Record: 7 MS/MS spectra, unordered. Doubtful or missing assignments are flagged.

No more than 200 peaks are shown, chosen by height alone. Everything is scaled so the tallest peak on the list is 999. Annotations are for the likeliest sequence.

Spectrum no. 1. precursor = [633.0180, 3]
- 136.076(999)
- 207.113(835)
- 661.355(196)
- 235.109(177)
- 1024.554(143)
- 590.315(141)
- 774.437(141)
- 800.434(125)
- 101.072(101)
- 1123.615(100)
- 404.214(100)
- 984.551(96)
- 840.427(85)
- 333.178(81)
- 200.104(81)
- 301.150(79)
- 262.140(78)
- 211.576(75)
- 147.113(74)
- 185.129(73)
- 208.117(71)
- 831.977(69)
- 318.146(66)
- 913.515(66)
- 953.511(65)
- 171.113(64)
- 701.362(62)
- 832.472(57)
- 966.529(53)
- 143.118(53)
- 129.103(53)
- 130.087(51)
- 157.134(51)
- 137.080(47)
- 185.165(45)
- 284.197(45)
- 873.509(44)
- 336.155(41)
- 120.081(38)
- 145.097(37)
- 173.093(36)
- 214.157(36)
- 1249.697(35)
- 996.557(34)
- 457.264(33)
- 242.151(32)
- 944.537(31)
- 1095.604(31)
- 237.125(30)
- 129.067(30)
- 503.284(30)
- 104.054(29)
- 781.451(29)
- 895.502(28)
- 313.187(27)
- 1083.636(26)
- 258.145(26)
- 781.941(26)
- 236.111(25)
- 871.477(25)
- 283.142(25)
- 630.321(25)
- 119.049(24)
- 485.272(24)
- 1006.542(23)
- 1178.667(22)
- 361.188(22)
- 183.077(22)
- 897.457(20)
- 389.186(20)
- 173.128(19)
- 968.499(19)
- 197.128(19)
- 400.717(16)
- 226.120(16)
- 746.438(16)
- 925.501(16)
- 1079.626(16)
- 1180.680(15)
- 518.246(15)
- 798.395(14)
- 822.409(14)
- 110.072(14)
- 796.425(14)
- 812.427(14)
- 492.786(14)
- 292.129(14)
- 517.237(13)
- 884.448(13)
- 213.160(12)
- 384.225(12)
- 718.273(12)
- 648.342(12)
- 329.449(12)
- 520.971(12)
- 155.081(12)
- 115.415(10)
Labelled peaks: nothing assigned
Proposed sequence: unidentified
Measured neutral mass: 1896.032 Da

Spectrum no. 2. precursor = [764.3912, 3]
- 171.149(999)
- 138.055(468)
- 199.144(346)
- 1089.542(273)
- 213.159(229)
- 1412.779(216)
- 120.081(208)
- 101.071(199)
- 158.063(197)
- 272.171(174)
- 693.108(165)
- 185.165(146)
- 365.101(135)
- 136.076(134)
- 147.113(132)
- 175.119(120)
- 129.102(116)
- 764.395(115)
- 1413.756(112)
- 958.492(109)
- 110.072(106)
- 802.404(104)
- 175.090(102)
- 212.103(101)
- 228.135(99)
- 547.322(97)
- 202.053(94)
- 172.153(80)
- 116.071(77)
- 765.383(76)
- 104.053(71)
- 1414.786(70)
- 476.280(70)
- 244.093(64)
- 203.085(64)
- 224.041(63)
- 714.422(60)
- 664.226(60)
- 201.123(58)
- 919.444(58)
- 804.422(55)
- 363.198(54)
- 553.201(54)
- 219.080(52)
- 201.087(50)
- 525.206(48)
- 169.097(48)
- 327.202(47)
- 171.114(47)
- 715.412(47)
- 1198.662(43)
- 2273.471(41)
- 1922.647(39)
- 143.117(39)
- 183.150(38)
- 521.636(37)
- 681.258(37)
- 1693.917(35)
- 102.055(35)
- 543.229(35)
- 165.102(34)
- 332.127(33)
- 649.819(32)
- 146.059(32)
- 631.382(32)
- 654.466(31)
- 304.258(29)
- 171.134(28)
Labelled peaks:
- y1, 175.119
- y3, 363.198
- y4, 476.280
- y5, 547.322
- y7, 804.422
- y8, 919.444
- y13, 1412.779
- b2, 199.144
- b3, 327.202
- b10, 1089.542
- a2, 171.149
- p^3, 764.395
- imm Q, 101.071
- imm E, 102.055
- imm H, 110.072
- a2+i, 172.153
Proposed sequence: VVQDGNEHPIIGLDNE[Methyl]ALSTR
P(correct): 0.85
Formula: C97H159N29O35 | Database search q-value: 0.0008 | Species: Bacillus subtilis | Measured neutral mass: 2290.152 Da

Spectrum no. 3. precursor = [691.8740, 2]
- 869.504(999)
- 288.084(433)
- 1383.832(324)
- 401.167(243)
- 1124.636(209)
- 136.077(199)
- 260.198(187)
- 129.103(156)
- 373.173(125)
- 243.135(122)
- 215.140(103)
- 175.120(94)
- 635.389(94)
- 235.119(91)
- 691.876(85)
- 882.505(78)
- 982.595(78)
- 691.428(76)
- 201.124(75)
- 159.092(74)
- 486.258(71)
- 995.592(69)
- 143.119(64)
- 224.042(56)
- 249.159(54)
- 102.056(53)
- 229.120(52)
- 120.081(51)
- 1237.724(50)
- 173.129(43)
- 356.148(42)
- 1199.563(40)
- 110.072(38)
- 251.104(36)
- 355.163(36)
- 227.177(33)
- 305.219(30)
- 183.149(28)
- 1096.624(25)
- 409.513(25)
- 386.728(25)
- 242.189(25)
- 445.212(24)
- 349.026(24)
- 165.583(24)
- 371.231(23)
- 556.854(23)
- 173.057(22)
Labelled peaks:
- y1, 175.120
- y5, 635.389
- y6^2, 386.728
- y7, 869.504
- y8, 982.595
- b2, 173.057
- b3, 288.084
- b4, 401.167
- a4, 373.173
- p^2, 691.876
- int TV-CO, 173.129
- int TV, 201.124
- int IT, 215.140
- int LL, 227.177
- int DL, 229.120
- int PH, 235.119
- imm H, 110.072
- imm F, 120.081
Proposed sequence: N[Deamidated]GDLLPHFITVR
P(correct): 0.98
Formula: C63H99N17O18 | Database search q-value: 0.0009 | Species: Bacillus subtilis | Measured neutral mass: 1381.733 Da

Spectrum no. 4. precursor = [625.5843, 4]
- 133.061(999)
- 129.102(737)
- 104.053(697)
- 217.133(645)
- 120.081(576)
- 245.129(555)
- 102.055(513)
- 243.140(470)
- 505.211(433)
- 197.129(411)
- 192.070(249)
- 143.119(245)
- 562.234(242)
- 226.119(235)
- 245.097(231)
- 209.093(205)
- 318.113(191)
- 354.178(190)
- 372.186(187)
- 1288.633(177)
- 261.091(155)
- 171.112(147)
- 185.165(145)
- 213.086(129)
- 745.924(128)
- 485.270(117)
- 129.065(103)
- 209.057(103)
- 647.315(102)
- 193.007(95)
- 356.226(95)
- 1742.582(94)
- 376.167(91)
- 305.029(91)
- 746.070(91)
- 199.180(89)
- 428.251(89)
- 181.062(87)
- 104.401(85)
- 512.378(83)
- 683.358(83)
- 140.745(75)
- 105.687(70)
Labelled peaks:
- y3^2, 197.129
- b4, 372.186
- b5, 485.270
- y1-H2O, 129.102
- b4-H2O, 354.178
- imm F, 120.081
Proposed sequence: TVNGISVFANYDGPGQDRVLFVK with an M+3 precursor
P(correct): 0.40
Measured neutral mass: 2498.308 Da (M+3 peak)

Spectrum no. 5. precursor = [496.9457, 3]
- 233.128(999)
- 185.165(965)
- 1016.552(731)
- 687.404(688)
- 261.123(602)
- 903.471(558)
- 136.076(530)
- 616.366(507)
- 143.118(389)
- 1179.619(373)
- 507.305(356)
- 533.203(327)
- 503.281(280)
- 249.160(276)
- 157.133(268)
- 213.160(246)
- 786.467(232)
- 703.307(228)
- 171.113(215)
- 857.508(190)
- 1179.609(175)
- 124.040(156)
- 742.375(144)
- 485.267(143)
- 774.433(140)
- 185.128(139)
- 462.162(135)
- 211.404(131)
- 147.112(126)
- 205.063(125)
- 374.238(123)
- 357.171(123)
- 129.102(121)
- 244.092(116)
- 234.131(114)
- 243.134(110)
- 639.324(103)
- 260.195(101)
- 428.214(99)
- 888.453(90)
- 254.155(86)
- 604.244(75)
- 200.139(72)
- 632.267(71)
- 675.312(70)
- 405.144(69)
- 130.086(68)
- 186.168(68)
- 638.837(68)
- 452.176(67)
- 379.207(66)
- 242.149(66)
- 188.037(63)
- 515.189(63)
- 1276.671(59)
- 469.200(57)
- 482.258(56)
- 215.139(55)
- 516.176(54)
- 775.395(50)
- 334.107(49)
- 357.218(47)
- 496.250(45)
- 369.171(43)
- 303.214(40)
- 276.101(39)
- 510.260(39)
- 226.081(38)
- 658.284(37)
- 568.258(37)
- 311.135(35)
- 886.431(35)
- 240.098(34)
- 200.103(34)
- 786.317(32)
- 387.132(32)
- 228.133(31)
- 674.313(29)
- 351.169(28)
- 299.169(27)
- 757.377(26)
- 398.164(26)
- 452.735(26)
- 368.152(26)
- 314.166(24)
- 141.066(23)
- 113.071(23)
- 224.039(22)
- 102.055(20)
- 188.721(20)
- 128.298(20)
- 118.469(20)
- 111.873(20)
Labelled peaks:
- y1, 147.112
- y2, 303.214
- y4, 507.305
- y4^2, 254.155
- y7, 774.433
- y8, 903.471
- y9, 1016.552
- y10, 1179.619
- y11, 1276.671
- y11^2, 638.837
- b2, 213.160
- y1-H2O, 129.102
- y1-NH3, 130.086
- y7-NH3^2, 379.207
- y8-NH3, 886.431
- a2, 185.165
- int GIG, 228.133
- imm E, 102.055
- imm Y, 136.076
- a2+i, 186.168
Proposed sequence: VLPYLEN[Ammonia-loss]GIGFRK
P(correct): 0.70
Measured neutral mass: 1487.815 Da

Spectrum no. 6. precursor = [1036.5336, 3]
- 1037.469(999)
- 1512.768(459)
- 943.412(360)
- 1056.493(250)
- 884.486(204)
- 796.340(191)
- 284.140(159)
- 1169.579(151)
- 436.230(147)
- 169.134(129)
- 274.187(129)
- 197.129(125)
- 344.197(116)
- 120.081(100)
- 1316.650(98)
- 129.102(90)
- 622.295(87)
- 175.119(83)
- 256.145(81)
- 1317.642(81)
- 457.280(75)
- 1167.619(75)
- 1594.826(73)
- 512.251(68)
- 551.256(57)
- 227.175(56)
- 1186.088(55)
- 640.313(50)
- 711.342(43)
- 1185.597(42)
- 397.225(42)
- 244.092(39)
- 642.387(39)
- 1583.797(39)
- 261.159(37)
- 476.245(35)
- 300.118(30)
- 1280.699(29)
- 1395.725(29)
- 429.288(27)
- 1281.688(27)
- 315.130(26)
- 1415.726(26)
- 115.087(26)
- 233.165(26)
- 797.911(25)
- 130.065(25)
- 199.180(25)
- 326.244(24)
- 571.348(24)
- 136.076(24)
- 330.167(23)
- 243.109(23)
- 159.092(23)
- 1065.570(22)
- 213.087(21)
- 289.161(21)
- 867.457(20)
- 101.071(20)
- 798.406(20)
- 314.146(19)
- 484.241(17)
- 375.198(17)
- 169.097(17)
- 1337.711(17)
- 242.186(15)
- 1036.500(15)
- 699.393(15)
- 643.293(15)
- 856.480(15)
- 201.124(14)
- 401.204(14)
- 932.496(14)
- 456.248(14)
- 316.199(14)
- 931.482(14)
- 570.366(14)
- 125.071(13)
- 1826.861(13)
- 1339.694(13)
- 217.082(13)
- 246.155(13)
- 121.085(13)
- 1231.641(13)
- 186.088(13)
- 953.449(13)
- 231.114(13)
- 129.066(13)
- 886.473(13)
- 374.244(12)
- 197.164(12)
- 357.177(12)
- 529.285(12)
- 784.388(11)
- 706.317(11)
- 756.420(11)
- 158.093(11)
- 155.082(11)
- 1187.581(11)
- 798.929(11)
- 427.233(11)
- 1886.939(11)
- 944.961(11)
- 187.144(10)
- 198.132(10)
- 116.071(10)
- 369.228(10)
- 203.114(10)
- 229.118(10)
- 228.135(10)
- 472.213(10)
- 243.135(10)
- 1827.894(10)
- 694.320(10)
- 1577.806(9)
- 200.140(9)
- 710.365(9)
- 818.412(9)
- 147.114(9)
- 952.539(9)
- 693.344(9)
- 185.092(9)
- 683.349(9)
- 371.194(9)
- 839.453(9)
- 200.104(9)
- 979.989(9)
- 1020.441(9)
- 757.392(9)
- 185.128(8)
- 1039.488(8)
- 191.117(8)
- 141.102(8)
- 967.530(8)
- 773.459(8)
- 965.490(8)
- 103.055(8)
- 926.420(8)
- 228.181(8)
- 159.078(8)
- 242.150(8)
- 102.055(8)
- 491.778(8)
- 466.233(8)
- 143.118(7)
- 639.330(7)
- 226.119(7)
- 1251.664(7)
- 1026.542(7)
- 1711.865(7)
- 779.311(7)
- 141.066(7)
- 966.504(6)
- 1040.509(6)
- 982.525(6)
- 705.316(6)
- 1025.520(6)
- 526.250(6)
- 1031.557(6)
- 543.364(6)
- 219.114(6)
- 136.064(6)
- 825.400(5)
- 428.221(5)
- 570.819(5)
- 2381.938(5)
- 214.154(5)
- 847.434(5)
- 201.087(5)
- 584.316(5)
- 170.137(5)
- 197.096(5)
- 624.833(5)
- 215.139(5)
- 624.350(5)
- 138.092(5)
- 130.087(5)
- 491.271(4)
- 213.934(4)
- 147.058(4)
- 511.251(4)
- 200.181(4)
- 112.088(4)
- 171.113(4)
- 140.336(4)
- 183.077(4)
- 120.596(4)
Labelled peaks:
- y1, 175.119
- y2, 289.161
- y3, 436.230
- y4, 551.256
- y5, 622.295
- y6, 796.340
- y7, 943.412
- y7^2, 472.213
- y8, 1056.493
- y9, 1169.579
- y10, 1316.650
- y11, 1415.726
- y12, 1512.768
- y13, 1583.797
- y14, 1711.865
- y15, 1826.861
- b2, 242.186
- b5, 571.348
- b6, 642.387
- b7, 699.393
- b8, 756.420
- b9, 884.486
- b10^2, 491.271
- b11, 1167.619
- b11^2, 584.316
- b12, 1280.699
- b13, 1395.725
- b15, 1594.826
- b15^2, 797.911
- y1-NH3, 158.093
- y6-NH3, 779.311
- y14-H2O^2, 847.434
- b9-NH3, 867.457
- b15-NH3, 1577.806
- int AG, 129.066
- int AP-CO, 141.102
- int AP, 169.097
- int PV-CO, 169.134
- int LA, 185.128
- int GQ, 186.088
- int PV, 197.129
- int LL-CO, 199.180
- int QA, 200.104
- int IS, 201.124
- int EL-CO, 215.139
- int SE, 217.082
- int QP, 226.119
- int LL, 227.175
- int ID, 229.118
- int FL-CO, 233.165
- int LAG, 242.150
- int GGQ, 243.109
- int EL, 243.135
- int DQ, 244.092
- int PW-CO, 256.145
- int FL, 261.159
- int PW, 284.140
- int AGGQ, 314.146
- int DQA, 315.130
- int ISE, 330.167
- int PVF, 344.197
- int IDQ, 357.177
- int ELAG, 371.194
- int FLL, 374.244
- int PWI, 397.225
- int SELA, 401.204
- int PVFL, 457.280
- int PWID, 512.251
- int PVFLL, 570.366
- int PWIDQ, 640.313
- int PWIDQA, 711.342
- imm Q, 101.071
- imm E, 102.055
- imm R-NH3, 112.088
- imm F, 120.081
- imm W, 159.092
- imm F+i, 121.085
- int PV-CO+i, 170.137
- int PV+i, 198.132
- int LL+i, 228.181
- b15^2+i, 798.406
- y10+i, 1317.642
Proposed sequence: KISELAGGQPWIDQAPVFLLFC[+71.0371]ADFNR with an M+1 precursor
P(correct): 0.90
Species: Bacillus subtilis | Measured neutral mass: 3106.579 Da (M+1 peak)

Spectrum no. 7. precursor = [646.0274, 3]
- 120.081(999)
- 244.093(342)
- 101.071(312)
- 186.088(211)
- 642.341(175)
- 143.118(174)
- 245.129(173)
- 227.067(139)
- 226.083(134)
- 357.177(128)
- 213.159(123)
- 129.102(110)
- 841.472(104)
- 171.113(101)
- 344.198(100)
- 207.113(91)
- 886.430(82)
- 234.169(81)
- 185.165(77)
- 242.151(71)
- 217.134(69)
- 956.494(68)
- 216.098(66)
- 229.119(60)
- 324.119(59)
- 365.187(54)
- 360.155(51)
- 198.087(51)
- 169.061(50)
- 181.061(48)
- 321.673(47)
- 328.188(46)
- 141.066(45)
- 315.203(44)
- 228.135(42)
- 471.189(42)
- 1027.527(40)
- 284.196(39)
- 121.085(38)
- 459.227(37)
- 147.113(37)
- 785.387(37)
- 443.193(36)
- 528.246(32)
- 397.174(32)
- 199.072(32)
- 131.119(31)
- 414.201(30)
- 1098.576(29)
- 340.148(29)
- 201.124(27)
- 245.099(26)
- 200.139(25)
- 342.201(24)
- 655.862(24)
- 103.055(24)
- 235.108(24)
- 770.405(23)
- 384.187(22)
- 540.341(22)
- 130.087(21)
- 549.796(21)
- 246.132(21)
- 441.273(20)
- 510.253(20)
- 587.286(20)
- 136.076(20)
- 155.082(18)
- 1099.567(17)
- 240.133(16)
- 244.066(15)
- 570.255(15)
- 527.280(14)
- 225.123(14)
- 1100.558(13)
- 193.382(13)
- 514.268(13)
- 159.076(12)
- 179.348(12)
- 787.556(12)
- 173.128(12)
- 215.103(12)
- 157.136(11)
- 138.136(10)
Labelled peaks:
- y5, 642.341
- y5^2, 321.673
- y7, 841.472
- y8, 956.494
- y9, 1027.527
- y9^2, 514.268
- y10, 1098.576
- y10^2, 549.796
- y12^2, 655.862
- b2, 186.088
- b4, 414.201
- b5, 527.280
- b2-NH3, 169.061
- b4-NH3, 397.174
- b5-NH3, 510.253
Proposed sequence: ANLDLVLVAAN[+0.9840]AKPPVC[+71.0371]R
P(correct): 0.90
Species: Bacillus subtilis | Measured neutral mass: 1935.060 Da

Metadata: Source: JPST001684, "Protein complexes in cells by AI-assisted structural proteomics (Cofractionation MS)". Material from Bacillus subtilis subsp. subtilis str. 168 was analysed. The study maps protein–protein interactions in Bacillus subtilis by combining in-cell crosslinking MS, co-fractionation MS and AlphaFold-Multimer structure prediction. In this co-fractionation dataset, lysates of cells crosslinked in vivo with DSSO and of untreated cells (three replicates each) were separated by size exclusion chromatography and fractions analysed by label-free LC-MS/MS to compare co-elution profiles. The digest was prepared with trypsin. Tandem mass spectra were obtained on Q Exactive.